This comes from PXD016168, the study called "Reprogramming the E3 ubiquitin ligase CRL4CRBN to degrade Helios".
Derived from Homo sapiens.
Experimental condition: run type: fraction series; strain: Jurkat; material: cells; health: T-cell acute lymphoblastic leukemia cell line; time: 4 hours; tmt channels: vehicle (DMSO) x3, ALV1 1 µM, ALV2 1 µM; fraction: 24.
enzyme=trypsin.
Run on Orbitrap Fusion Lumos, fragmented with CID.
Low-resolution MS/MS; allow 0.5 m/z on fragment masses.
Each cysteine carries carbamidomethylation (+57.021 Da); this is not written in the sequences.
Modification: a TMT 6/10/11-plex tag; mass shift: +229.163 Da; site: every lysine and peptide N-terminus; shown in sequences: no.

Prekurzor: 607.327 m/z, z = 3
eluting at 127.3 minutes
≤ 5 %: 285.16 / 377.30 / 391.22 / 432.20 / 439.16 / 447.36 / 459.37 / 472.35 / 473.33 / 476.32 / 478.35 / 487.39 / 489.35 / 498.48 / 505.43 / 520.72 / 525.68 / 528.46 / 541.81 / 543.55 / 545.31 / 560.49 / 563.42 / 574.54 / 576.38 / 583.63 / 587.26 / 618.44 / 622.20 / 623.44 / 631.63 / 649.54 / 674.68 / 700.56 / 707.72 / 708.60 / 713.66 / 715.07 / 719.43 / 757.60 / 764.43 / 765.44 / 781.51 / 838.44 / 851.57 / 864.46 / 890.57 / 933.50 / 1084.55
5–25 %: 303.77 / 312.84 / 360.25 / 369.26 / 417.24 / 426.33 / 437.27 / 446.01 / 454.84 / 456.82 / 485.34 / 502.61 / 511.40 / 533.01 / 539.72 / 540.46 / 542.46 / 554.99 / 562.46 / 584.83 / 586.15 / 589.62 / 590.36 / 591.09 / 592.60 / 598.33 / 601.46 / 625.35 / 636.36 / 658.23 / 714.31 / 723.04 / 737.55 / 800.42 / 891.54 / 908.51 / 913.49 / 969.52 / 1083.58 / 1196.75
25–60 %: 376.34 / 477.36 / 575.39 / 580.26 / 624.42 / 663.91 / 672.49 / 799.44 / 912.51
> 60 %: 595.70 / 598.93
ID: GDFSYIGNLM[+15.9949]TK
Estimated probability: 99%
Chemical formula: C76[13C]8H132N16[15N]2O24S; Monoisotopic mass: 1818.9592 Da; Explained intensity: 52%; Bond coverage: 7 of 11; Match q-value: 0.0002; Protein match: Condensin complex subunit 3 (NCAPG, Q9BPX3); Position in protein: 387-398; Precursor neutral mass: 1818.959 Da
Fragment ions:
376.34  y1
477.36  y2
624.42  y3
312.84  y3^2
737.55  y4
369.26  y4^2
851.57  y5
908.51  y6
454.84  y6^2
511.40  y7^2
799.44  b5
912.51  b6
456.82  b6^2
969.52  b7
485.34  b7^2
1083.58  b8
542.46  b8^2
1196.75  b9
598.93  b9^2
672.49  b10^2
723.04  b11^2
459.37  y2-18
719.43  y4-18
446.01  y6-18^2
601.46  precursor-18^3
377.30  y1+i
478.35  y2+i
625.35  y3+i
800.42  b5+i
913.49  b6+i
1084.55  b8+i